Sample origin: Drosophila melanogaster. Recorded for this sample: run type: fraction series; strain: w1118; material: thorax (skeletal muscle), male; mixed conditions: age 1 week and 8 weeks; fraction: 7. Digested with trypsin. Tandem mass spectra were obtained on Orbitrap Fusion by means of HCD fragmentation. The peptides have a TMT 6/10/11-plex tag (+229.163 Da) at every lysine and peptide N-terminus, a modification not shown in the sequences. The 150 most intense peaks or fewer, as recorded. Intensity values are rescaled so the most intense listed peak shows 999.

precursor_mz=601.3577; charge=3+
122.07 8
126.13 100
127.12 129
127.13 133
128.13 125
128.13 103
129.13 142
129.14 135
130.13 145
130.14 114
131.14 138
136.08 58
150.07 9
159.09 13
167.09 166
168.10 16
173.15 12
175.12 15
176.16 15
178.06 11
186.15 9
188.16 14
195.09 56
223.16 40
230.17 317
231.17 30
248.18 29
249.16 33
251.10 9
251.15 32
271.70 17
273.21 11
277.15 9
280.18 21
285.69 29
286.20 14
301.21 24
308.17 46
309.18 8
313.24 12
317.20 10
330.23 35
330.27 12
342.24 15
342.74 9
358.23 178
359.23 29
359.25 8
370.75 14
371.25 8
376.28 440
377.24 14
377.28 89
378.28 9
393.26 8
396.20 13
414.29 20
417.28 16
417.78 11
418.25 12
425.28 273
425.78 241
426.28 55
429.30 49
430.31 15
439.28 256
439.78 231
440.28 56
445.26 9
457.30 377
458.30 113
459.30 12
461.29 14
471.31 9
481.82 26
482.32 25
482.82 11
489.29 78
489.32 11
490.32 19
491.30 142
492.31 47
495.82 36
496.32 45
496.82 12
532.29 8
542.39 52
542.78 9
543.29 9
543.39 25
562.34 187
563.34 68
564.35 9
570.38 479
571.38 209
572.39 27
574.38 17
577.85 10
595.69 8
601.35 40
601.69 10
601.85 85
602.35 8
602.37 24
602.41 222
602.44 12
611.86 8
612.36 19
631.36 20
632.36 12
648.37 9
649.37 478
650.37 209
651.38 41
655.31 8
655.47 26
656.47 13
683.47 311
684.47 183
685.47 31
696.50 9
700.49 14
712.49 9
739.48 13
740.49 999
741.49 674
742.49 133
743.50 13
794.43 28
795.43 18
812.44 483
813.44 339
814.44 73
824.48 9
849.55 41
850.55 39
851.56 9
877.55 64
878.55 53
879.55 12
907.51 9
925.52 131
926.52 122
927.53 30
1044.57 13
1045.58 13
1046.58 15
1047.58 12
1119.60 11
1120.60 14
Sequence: QVIIGHLYSADK - confident
PTMs: only the fixed ones
Chemical formula: C77[13C]8H138N18[15N]2O22
Precursor error: +0.5 ppm
Bond coverage: 11 of 11
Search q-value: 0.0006
Precursor neutral mass: 1801.051 Da
Ion assignments: 376.28 -> y1 | 491.30 -> y2 | 562.34 -> y3 | 649.37 -> y4 | 812.44 -> y5 | 925.52 -> y6 | 1119.60 -> y8 | 358.23 -> b1 | 457.30 -> b2 | 570.38 -> b3 | 683.47 -> b4 | 740.49 -> b5 | 877.55 -> b6 | 439.28 -> b6(2+) | 495.82 -> b7(2+) | 359.25 -> y1-17 | 631.36 -> y4-18 | 794.43 -> y5-18 | 907.51 -> y6-18 | 1044.57 -> y7-18 | 611.86 -> b9-18(2+) | 330.23 -> a1 | 429.30 -> a2 | 542.39 -> a3 | 655.47 -> a4 | 712.49 -> a5 | 849.55 -> a6 | 601.35 -> precursor(3+) | 167.09 -> internal-GH-28 | 195.09 -> internal-GH | 223.16 -> internal-HL-28 | 249.16 -> internal-LY-28 | 251.10 -> internal-YS | 251.15 -> internal-HL | 277.15 -> internal-LY | 308.17 -> internal-IGH | 136.08 -> imm(Y) | 230.17 -> cleaved tag | 126.13 -> tag reporter | 127.12 -> tag reporter | 127.13 -> tag reporter | 128.13 -> tag reporter | 128.13 -> tag reporter | 129.13 -> tag reporter | 129.14 -> tag reporter | 130.13 -> tag reporter | 130.14 -> tag reporter | 131.14 -> tag reporter | 168.10 -> internal-GH-28 M+1 | 231.17 -> cleaved tag M+1 | 309.18 -> internal-IGH M+1 | 359.23 -> b1 M+1 | 377.28 -> y1 M+1 | 378.28 -> y1 M+2 | 430.31 -> a2 M+1 | 439.78 -> b6(2+) M+1 | 440.28 -> b6(2+) M+2 | 458.30 -> b2 M+1 | 459.30 -> b2 M+2 | 492.31 -> y2 M+1 | 496.32 -> b7(2+) M+1 | 496.82 -> b7(2+) M+2 | 543.39 -> a3 M+1 | 563.34 -> y3 M+1 | 564.35 -> y3 M+2 | 571.38 -> b3 M+1 | 572.39 -> b3 M+2 | 601.69 -> precursor(3+) M+1 | 632.36 -> y4-18 M+1 | 650.37 -> y4 M+1 | 651.38 -> y4 M+2 | 656.47 -> a4 M+1 | 684.47 -> b4 M+1 | 685.47 -> b4 M+2 | 741.49 -> b5 M+1 | 742.49 -> b5 M+2 | 743.50 -> b5 M+3 | 795.43 -> y5-18 M+1 | 813.44 -> y5 M+1 | 814.44 -> y5 M+2 | 850.55 -> a6 M+1 | 851.56 -> a6 M+2 | 878.55 -> b6 M+1 | 879.55 -> b6 M+2 | 926.52 -> y6 M+1 | 927.53 -> y6 M+2 | 1045.58 -> y7-18 M+1 | 1046.58 -> y7-18 M+2 | 1047.58 -> y7-18 M+3 | 1120.60 -> y8 M+1